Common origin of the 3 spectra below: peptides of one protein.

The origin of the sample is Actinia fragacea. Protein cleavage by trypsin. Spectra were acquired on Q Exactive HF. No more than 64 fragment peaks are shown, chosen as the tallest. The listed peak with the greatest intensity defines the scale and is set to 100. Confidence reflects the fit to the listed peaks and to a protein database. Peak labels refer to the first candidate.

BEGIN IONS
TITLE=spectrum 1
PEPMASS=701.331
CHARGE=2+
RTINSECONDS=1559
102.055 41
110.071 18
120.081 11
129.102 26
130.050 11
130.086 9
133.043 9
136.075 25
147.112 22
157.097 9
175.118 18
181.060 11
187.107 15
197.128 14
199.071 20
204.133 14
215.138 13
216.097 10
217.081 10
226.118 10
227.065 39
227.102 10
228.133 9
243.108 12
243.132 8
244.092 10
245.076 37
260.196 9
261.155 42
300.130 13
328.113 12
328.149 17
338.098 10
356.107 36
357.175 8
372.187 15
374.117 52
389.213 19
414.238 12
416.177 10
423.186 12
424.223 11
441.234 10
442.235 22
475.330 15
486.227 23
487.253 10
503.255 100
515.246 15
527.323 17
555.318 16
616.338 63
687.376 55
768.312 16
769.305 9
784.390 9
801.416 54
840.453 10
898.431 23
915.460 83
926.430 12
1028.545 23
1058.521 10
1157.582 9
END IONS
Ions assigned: 503.255 (y5), 915.460 (y9), 616.338 (y6), 687.376 (y7), 801.416 (y8), 374.117 (b3), 261.155 (y3), 102.055 (a1), 227.065 (b2-H2O), 245.076 (b2), 356.107 (b3-H2O), 129.102 (y1-H2O), 486.227 (y5-NH3), 898.431 (y9-NH3), 1028.545 (y10), 147.112 (y1), 389.213 (y4), 768.312 (b7-H2O), 372.187 (y4-NH3), 187.107 (y2-NH3), 204.133 (y2), 215.138 (int. EL-CO), 300.130 (int. NNA), 243.108 (int. NQ), 217.081 (a2), 784.390 (y8-NH3), 228.133 (int. LN), 1157.582 (y11), 130.086 (y1-NH3), 243.132 (int. EL), 357.175 (int. ELN)
Best candidate: EDELNNAINQGGK
Match confidence: 0.99
Other contenders: n/a

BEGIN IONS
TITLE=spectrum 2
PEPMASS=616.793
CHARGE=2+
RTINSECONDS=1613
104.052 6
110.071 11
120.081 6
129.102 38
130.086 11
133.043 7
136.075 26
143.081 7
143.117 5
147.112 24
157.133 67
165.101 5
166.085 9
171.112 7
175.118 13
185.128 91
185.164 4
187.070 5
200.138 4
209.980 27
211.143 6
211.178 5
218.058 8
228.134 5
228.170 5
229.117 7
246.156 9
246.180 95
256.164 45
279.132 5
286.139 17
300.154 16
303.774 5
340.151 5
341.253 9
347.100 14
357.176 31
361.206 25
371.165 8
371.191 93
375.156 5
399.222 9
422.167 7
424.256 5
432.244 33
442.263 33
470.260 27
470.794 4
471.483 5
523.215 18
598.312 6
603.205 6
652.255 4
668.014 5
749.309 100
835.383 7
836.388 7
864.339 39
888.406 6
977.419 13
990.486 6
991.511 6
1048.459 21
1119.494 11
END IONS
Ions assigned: 749.309 (y6), 371.191 (int. AAID), 185.128 (b2), 157.133 (a2), 256.164 (b3), 864.339 (y7), 129.102 (y1-H2O), 147.112 (y1), 1048.459 (y9), 523.215 (y4), 300.154 (int. AID), 977.419 (y8), 1119.494 (y10), 130.086 (y1-NH3), 422.167 (y3), 133.043 (C(cam) immonium), 603.205 (int. PETC[+57.0215]D), 228.170 (a3), 375.156 (y6 2+), 652.255 (y5)
Best candidate: LAAIDPETC[+57.0215]DK
Match confidence: 0.99
Other contenders: n/a

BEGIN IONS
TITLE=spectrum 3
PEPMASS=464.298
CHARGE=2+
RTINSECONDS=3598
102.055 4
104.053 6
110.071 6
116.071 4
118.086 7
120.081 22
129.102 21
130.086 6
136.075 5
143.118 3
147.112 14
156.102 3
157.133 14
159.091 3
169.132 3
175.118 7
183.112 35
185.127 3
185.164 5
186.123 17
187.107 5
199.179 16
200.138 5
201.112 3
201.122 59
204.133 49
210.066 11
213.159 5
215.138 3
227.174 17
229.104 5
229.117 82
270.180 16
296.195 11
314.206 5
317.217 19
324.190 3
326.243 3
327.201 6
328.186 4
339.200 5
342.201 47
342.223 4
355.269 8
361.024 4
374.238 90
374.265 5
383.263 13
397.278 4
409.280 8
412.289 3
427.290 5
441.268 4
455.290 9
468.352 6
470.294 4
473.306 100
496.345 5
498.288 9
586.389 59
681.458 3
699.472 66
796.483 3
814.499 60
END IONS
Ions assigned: 473.306 (y5), 374.238 (y4), 229.117 (b2), 699.472 (y7), 814.499 (y8), 201.122 (a2), 586.389 (y6), 204.133 (y2), 342.201 (b3), 129.102 (y1-H2O), 317.217 (y3), 227.174 (int. LL), 186.123 (y2-H2O), 199.179 (int. LL-CO), 270.180 (int. LVG), 147.112 (y1), 383.263 (int. LLVG), 130.086 (y1-NH3), 327.201 (int. VGLG), 314.206 (a3), 187.107 (y2-NH3), 213.159 (int. LV), 185.164 (int. LV-CO), 441.268 (int. DLLV), 326.243 (int. LLV), 796.483 (y8-H2O), 324.190 (b3-H2O)
Best candidate: LDLLVGLGK
Match confidence: 0.99
Other contenders: n/a

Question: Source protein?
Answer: Nesprin-1-like (LOC116308019, A0A6P8J3K3, Actinia tenebrosa).